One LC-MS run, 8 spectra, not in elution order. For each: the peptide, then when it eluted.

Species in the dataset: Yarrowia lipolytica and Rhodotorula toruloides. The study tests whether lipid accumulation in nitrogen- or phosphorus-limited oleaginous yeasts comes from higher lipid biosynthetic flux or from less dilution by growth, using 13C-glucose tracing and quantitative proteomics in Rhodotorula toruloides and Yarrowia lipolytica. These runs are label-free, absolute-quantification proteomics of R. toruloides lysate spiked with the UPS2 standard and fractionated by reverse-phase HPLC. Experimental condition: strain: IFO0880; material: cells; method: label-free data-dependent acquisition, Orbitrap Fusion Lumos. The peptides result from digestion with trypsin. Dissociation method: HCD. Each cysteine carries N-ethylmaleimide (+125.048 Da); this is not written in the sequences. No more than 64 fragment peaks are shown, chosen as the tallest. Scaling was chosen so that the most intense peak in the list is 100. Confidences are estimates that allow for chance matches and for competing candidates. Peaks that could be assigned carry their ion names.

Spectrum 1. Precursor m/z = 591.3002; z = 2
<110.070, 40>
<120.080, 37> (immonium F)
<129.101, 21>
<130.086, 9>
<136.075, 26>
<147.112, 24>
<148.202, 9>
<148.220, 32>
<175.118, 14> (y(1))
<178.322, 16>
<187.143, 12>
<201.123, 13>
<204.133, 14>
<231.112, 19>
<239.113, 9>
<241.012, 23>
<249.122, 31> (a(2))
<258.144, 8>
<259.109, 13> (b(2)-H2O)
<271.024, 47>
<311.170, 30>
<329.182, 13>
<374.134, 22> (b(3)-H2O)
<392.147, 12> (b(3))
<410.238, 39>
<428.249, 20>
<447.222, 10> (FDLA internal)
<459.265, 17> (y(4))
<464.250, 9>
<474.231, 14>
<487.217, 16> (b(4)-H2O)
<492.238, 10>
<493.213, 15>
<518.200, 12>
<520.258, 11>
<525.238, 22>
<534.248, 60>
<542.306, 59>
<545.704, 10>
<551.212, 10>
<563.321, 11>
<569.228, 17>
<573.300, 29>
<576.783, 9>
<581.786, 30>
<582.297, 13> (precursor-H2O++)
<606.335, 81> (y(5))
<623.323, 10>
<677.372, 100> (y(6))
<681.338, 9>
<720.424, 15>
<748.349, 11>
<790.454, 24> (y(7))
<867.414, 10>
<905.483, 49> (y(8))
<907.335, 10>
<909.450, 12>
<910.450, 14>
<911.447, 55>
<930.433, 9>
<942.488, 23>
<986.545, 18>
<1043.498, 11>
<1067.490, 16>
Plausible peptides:
- EFDLAFNAVR: 99%
RT: 71.0 min

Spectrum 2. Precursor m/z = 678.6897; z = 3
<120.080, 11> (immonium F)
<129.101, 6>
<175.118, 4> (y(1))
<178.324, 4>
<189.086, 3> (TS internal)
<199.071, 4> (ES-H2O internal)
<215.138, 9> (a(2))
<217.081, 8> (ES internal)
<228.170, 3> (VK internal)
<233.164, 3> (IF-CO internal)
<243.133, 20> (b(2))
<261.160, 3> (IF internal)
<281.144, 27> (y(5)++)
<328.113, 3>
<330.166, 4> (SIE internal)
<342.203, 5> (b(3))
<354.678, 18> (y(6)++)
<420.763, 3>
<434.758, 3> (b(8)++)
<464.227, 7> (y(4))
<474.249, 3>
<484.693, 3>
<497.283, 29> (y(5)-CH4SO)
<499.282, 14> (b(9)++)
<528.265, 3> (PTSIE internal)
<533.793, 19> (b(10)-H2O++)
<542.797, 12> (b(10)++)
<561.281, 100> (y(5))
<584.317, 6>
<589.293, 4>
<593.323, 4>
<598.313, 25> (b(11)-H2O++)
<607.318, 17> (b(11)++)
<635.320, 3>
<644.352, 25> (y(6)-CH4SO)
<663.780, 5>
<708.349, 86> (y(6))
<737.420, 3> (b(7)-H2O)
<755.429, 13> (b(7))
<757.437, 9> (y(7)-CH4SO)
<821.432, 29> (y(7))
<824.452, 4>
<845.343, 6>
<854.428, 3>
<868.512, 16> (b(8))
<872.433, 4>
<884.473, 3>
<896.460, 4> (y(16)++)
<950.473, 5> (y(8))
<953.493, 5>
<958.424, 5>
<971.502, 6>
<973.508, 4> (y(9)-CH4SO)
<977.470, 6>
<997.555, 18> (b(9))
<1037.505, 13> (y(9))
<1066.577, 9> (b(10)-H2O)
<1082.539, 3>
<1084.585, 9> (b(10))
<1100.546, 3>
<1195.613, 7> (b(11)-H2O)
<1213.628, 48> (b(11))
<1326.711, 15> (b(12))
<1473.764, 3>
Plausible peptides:
- IEVKPTSIESEIFPAM[Oxidation]AR: 99%
RT: 68.4 min

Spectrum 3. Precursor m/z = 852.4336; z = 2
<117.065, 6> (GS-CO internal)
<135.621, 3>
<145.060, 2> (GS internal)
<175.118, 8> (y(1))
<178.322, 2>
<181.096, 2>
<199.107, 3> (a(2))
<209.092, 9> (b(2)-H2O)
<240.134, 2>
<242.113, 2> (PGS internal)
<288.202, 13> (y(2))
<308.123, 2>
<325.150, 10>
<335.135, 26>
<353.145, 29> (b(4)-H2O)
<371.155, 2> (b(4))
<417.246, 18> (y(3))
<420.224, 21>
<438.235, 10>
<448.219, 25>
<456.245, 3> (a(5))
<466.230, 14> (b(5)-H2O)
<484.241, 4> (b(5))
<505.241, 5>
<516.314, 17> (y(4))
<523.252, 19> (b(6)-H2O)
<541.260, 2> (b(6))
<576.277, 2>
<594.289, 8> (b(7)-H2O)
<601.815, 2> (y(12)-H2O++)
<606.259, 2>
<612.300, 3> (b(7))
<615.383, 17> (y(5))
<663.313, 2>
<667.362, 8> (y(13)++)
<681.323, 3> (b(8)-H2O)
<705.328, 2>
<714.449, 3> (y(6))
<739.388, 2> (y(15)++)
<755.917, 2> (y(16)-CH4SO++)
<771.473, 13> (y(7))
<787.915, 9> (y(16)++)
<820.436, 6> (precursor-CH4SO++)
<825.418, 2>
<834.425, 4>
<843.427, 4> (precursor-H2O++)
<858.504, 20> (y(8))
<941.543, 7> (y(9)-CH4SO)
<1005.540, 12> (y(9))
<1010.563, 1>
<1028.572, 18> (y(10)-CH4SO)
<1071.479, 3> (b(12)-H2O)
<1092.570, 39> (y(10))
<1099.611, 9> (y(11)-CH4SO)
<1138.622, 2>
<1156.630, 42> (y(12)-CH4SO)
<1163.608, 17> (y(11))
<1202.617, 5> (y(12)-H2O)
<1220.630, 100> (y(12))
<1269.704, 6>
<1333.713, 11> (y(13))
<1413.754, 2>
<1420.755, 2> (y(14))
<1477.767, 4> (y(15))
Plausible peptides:
- EPGSIGASM[Oxidation]SGVVVEIR: 99%
RT: 56.2 min

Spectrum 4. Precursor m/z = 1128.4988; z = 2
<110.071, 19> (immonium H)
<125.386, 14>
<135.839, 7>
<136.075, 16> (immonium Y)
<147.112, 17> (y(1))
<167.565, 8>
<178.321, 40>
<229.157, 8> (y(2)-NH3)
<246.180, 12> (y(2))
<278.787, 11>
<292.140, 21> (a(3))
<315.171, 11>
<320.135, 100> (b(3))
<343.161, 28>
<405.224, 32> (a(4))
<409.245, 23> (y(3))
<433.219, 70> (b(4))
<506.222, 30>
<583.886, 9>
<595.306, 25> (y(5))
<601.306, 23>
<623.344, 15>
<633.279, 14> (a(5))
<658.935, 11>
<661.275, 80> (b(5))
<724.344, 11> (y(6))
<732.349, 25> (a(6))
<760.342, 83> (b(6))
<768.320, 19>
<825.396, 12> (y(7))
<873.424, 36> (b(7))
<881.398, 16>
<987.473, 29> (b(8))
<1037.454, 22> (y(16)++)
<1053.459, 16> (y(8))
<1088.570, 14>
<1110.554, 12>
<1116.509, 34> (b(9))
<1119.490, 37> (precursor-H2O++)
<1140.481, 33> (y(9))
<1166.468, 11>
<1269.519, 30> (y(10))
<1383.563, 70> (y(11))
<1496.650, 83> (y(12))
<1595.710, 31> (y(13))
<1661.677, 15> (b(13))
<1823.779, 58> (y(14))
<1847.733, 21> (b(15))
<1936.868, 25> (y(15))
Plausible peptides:
- [Gln->pyro-Glu]-QAHLCVLNESCTEGEYVK: 99%
RT: 76.6 min

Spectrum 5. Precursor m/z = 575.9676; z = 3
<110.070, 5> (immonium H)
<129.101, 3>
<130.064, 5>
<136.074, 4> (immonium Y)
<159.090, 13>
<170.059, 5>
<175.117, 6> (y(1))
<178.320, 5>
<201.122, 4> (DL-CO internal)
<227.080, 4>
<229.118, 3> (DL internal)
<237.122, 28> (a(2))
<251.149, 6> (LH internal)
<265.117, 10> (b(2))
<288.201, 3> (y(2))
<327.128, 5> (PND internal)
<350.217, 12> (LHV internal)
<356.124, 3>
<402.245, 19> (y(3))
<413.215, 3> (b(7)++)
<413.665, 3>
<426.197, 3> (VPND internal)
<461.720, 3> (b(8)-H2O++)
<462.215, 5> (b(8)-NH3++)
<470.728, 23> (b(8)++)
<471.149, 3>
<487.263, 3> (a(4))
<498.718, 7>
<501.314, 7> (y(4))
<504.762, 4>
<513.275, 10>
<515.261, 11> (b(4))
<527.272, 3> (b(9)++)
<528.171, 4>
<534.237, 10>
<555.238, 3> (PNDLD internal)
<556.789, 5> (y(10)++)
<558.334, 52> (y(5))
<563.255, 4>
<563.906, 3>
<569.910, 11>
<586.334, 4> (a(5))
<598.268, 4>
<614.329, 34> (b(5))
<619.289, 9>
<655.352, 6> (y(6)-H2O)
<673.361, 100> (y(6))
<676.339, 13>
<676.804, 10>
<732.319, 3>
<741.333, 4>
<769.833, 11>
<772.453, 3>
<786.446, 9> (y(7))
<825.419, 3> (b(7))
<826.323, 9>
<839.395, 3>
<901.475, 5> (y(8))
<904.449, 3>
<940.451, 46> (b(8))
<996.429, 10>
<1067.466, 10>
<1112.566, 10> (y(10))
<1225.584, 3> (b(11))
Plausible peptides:
- TYLHVPNDLDGVNLR: 99%
RT: 63.2 min

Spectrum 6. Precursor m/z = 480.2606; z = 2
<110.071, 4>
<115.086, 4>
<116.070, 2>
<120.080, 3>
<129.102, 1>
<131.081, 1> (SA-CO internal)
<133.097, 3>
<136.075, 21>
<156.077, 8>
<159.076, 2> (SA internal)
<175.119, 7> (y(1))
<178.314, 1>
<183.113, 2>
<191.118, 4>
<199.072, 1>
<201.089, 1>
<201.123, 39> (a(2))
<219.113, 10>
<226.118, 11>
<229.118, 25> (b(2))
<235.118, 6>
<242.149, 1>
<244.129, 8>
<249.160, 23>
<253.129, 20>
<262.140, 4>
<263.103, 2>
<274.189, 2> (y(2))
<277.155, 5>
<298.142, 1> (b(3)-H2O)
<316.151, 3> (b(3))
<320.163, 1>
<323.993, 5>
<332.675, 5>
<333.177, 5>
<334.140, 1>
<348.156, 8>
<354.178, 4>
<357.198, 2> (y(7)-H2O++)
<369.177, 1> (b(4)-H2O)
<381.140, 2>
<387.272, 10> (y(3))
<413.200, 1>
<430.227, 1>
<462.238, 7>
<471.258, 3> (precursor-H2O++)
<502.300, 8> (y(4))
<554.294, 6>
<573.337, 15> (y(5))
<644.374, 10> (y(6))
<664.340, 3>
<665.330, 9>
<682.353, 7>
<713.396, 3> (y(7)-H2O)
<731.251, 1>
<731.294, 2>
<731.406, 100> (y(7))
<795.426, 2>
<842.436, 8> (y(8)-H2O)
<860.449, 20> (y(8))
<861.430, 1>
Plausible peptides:
- VESAADLVR: 99%
RT: 37.7 min

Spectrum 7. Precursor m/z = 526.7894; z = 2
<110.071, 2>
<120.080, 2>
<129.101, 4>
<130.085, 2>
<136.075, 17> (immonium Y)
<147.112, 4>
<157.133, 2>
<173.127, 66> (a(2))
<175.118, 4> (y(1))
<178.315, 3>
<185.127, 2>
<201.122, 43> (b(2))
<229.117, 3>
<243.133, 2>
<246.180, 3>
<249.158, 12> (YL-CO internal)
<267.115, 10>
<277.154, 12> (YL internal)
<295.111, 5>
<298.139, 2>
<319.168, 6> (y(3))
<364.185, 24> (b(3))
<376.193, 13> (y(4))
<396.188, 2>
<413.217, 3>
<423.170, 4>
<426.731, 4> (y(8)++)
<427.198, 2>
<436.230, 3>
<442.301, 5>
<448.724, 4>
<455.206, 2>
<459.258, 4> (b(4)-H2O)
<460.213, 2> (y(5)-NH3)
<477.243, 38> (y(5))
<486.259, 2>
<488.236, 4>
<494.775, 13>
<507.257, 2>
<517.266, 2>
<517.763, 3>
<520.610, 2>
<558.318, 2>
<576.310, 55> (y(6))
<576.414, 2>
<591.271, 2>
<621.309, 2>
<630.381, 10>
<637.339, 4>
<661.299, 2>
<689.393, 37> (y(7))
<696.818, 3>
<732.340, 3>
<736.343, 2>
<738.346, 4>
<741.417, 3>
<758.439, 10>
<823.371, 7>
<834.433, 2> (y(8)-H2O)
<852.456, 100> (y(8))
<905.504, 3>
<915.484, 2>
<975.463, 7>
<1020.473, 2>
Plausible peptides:
- TVYLVTGGSR: 99%
RT: 39.0 min

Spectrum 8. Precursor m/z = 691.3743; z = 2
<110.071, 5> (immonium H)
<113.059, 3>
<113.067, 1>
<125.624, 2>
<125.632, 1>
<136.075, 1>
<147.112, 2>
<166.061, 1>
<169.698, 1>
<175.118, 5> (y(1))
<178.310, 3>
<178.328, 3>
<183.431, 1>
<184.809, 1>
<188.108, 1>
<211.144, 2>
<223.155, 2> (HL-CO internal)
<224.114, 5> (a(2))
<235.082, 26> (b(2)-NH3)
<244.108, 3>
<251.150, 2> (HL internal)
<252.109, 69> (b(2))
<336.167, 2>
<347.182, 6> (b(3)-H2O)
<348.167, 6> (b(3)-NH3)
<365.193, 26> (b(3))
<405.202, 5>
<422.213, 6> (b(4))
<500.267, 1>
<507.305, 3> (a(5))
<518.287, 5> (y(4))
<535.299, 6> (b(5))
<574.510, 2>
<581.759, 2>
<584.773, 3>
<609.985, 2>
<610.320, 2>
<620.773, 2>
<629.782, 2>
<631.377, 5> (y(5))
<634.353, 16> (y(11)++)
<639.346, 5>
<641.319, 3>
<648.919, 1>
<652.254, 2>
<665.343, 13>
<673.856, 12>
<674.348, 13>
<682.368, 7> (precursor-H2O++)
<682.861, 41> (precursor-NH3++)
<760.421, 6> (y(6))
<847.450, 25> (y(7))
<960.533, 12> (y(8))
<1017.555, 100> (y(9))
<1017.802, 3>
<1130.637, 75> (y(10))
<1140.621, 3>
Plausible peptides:
- NHLGLSELITER: 99%
RT: 57.9 min